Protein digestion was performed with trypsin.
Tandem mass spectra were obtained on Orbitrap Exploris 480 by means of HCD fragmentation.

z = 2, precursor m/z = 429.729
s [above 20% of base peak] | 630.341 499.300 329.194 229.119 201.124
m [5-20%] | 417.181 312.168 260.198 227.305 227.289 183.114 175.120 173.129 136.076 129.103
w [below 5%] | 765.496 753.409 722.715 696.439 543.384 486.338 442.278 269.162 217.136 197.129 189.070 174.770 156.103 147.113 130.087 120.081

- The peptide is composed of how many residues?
  Number of residues: 8.

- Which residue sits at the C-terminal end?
  Arginine (R)

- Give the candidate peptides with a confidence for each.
  DLMGIPGR - 99%

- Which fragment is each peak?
  175.12 (y1); 189.07 (internal MG); 201.12 (a2); 229.12 (b2); 312.17 (y3-NH3); 329.19 (y3); 417.18 (b4); 442.28 (y4); 499.30 (y5); 630.34 (y6)

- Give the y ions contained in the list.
  y1, y3, y4, y5 and y6.

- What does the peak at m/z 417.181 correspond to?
  m/z 417.181 is identified as b4, representing the first 4 residues (DLMG), charge 1+.